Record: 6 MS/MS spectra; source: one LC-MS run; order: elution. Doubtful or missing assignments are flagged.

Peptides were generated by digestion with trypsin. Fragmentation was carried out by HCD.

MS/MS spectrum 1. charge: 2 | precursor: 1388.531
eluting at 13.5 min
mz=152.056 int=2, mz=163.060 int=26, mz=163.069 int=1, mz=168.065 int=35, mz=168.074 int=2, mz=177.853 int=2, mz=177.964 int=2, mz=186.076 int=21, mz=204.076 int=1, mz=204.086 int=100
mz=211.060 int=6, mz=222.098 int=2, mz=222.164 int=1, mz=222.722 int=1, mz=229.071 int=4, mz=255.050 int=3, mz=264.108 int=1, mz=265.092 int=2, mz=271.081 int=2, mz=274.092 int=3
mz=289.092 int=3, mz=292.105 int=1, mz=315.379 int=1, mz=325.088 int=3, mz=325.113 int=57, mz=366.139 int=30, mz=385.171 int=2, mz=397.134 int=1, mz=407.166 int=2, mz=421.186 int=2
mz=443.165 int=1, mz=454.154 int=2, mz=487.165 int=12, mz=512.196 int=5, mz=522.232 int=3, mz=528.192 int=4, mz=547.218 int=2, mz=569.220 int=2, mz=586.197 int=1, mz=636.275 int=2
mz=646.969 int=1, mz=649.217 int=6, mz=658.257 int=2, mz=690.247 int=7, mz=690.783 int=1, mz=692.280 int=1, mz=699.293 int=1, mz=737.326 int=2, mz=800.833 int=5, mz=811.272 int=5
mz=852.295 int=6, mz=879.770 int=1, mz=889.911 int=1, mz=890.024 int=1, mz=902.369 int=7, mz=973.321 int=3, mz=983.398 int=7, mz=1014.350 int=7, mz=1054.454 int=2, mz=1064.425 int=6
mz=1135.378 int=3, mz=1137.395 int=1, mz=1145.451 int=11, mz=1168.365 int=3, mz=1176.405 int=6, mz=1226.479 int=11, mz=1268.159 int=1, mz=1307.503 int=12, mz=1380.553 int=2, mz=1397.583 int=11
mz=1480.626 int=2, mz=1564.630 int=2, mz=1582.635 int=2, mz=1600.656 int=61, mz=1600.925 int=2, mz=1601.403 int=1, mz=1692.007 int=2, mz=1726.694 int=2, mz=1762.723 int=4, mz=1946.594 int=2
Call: VDC[Carbamidomethyl]TANTNTC[Carbamidomethyl]NK carrying about 1378 Da of N-glycan of unsettled composition, probability 90%
Interpreted peaks:
168.07 → HexNAc-2H2O
186.08 → HexNAc-H2O
204.09 → HexNAc
366.14 → HexHexNAc
421.19 → y3
522.23 → y4
528.19 → Hex2HexNAc
547.22 → b5
636.28 → y5
699.29 → Y0++
737.33 → y6
800.83 → Y1++
902.37 → Y2++
983.40 → Y3++
1064.43 → Y4++
1145.45 → Y5++
1397.58 → Y0
1600.66 → Y1

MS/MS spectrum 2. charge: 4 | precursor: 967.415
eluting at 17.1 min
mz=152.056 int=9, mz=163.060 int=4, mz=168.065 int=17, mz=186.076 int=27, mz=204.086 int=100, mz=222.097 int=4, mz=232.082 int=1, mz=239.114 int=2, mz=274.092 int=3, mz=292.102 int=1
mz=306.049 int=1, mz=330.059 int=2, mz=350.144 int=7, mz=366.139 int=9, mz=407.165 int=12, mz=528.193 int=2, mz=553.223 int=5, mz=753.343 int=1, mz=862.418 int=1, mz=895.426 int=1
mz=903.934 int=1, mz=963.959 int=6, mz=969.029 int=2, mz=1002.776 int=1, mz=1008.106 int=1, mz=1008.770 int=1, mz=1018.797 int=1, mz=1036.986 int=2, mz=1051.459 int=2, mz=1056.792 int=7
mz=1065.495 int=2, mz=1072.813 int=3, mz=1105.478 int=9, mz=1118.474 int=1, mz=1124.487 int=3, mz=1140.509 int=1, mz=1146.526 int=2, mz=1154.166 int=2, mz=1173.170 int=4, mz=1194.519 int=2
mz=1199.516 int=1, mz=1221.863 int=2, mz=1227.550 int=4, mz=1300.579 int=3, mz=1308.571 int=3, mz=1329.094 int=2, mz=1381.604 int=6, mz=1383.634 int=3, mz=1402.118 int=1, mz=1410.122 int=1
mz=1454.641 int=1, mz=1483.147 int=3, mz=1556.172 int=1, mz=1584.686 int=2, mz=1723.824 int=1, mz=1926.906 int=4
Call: no confident match

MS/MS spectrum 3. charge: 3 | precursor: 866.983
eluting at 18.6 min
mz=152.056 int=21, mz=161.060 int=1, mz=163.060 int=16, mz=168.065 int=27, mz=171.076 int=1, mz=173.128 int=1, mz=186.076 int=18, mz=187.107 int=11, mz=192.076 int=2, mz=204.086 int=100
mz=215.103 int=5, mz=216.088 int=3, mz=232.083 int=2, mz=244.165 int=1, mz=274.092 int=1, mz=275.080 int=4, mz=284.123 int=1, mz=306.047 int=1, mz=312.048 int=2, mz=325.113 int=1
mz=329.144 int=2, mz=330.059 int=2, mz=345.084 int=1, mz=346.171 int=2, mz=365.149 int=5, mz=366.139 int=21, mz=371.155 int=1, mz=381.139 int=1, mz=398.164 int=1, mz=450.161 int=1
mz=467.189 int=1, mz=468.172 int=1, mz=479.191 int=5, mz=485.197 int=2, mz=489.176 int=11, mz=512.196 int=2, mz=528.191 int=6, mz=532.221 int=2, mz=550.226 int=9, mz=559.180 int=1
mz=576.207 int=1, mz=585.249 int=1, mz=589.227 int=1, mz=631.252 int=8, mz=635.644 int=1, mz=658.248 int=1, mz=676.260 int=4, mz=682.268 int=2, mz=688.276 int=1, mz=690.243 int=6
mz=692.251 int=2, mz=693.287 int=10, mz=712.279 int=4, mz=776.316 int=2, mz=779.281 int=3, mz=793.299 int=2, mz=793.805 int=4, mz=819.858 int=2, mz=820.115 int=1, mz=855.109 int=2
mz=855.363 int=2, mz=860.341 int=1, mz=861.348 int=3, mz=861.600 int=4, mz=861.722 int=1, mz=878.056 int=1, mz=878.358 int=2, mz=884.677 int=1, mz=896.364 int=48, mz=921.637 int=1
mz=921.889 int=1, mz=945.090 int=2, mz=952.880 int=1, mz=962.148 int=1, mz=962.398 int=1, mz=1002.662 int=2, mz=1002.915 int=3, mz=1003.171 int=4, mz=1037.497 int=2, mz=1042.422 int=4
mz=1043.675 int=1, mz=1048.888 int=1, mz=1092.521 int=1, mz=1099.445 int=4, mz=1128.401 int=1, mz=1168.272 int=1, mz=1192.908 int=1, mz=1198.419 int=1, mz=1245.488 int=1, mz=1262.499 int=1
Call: DVNC[Carbamidomethyl]TC[Carbamidomethyl]K, glycosylated (about 1703 Da of glycan, composition uncertain), probability 90%
Interpreted peaks:
168.07 → HexNAc-2H2O
186.08 → HexNAc-H2O
187.11 → a2
204.09 → HexNAc
215.10 → b2
275.08 → int NC[Carbamidomethyl]
329.14 → b3
366.14 → HexHexNAc
489.18 → b4
528.19 → Hex2HexNAc
550.23 → Y1++
682.27 → y5
896.36 → Y0
1099.45 → Y1

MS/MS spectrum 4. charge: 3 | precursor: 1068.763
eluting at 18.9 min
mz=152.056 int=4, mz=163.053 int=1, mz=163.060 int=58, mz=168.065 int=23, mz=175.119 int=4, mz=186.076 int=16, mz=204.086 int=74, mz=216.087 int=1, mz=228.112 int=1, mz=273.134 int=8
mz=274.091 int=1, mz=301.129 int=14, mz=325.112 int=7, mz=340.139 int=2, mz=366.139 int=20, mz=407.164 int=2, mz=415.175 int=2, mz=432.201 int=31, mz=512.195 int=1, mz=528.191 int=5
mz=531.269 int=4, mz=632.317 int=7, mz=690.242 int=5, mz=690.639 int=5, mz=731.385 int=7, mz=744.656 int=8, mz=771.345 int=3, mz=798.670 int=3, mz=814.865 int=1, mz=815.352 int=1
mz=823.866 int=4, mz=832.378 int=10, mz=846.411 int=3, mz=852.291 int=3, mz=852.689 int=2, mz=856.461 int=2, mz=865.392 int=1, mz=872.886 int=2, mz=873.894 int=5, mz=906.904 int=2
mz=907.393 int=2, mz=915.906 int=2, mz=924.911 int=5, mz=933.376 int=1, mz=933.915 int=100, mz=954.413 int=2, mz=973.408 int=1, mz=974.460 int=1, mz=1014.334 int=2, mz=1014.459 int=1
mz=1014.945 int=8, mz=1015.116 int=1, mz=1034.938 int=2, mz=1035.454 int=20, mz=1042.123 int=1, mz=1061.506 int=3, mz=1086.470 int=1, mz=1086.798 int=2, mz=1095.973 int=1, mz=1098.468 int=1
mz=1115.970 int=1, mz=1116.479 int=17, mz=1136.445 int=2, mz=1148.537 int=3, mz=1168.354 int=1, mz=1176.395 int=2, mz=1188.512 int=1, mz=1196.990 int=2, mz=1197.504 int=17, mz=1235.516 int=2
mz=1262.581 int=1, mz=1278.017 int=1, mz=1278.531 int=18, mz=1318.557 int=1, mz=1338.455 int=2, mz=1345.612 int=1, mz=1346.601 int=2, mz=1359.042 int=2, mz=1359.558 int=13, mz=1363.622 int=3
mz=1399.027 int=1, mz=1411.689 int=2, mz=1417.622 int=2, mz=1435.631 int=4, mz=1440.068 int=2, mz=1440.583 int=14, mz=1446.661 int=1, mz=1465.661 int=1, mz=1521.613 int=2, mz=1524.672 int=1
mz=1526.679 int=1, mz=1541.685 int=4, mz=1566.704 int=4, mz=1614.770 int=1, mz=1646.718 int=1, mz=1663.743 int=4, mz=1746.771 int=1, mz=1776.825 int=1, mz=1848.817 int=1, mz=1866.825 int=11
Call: HYTNSSQDVTVPC[Carbamidomethyl]R plus an N-glycan near 1541 Da; its composition is open, probability 90%
Interpreted peaks:
168.07 → HexNAc-2H2O
175.12 → y1
186.08 → HexNAc-H2O
204.09 → HexNAc
273.13 → a2
301.13 → b2
366.14 → HexHexNAc
415.18 → y3-NH3
432.20 → y3
528.19 → Hex2HexNAc
531.27 → y4
632.32 → y5
690.64 → Y2+++
731.39 → y6
744.66 → Y3+++
798.67 → Y4+++
832.38 → Y0++
846.41 → y7
852.69 → Y5+++
933.38 → b8
933.92 → Y1++
1035.45 → Y2++
1061.51 → y9
1148.54 → y10
1197.50 → Y4++
1262.58 → y11
1278.53 → Y5++
1345.61 → y12-H2O
1346.60 → y12-NH3
1363.62 → y12
1526.68 → y13
1663.74 → Y0
1866.83 → Y1

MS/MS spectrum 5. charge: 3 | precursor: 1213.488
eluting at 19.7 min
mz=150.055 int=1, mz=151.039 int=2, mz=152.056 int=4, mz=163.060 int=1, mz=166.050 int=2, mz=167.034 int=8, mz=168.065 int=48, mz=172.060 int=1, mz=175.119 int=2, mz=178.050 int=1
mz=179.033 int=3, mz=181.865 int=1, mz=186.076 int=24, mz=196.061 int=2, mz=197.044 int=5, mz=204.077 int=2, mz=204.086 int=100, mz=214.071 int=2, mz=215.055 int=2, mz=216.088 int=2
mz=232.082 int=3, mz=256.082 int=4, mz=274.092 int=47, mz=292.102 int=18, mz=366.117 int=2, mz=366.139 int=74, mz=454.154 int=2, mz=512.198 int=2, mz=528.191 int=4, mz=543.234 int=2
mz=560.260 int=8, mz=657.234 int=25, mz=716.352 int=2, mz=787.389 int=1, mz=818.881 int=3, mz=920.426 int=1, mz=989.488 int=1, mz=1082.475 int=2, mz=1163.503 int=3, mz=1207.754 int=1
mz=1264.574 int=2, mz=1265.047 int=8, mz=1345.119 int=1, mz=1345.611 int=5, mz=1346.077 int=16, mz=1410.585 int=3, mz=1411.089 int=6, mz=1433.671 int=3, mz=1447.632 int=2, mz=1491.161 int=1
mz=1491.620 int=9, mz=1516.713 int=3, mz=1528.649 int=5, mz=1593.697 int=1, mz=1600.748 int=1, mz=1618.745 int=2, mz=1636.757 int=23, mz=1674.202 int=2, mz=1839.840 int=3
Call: GTANTTTAGVPC[Carbamidomethyl]QR carrying about 2205 Da of N-glycan of unsettled composition, probability 90%
Interpreted peaks:
168.07 → HexNAc-2H2O
175.12 → y1
186.08 → HexNAc-H2O
204.09 → HexNAc
274.09 → NeuAc-H2O
292.10 → NeuAc
366.14 → HexHexNAc
528.19 → Hex2HexNAc
543.23 → y4-NH3
560.26 → y4
657.23 → HexHexNAcNeuAc
716.35 → y6
787.39 → y7
818.88 → Y1++
920.43 → Y2++
989.49 → y9
1082.48 → Y4++
1163.50 → Y5++
1433.67 → Y0
1636.76 → Y1
1839.84 → Y2

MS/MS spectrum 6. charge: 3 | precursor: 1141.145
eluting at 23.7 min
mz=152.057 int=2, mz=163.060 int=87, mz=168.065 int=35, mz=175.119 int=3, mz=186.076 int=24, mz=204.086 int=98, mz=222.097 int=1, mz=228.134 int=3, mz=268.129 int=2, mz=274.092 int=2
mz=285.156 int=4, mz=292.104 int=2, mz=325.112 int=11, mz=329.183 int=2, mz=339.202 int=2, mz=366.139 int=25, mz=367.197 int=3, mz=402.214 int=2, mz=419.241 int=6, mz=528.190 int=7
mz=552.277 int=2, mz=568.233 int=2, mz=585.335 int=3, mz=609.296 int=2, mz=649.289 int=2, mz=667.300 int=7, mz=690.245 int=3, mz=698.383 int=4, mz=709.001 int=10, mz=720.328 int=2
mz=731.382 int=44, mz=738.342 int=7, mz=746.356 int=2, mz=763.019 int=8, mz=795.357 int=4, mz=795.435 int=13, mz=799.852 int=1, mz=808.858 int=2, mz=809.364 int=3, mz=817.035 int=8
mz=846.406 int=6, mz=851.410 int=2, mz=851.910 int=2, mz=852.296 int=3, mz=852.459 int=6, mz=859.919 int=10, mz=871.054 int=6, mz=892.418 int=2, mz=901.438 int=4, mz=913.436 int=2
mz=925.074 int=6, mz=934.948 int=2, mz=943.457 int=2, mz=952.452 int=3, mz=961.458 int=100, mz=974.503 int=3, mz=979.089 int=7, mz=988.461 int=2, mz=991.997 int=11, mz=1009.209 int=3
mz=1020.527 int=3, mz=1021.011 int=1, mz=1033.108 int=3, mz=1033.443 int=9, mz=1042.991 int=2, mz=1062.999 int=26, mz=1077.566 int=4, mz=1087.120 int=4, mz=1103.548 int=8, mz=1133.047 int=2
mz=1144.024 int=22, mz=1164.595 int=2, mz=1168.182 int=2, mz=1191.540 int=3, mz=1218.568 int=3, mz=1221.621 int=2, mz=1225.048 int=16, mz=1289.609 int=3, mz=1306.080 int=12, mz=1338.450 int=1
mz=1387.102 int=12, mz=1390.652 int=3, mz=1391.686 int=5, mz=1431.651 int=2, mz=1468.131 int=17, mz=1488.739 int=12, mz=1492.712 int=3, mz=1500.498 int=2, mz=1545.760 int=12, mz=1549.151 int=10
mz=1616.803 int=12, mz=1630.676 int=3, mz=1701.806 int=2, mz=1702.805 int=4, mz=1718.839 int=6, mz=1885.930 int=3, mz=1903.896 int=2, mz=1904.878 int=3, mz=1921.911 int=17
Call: IN[Glycan:HexNAc2Hex8]TTADEKDPTNPFR, probability 90%
Residues the ladder does not order: I1-N2, P10-N12, P13-F14
Interpreted peaks:
168.07 → HexNAc-2H2O
175.12 → y1
186.08 → HexNAc-H2O
204.09 → HexNAc
228.13 → b2
329.18 → b3
366.14 → HexHexNAc
402.21 → y3-NH3
419.24 → y3
528.19 → Hex2HexNAc
552.28 → y9++
709.00 → Y2+++
731.38 → y6
746.36 → y13++
763.02 → Y3+++
817.04 → Y4+++
846.41 → y7
859.92 → Y0++
871.05 → Y5+++
961.46 → Y1++
974.50 → y8
988.46 → b9
1063.00 → Y2++
1103.55 → y9
1144.02 → Y3++
1218.57 → y10
1225.05 → Y4++
1289.61 → y11
1306.08 → Y5++
1390.65 → y12
1718.84 → Y0
1921.91 → Y1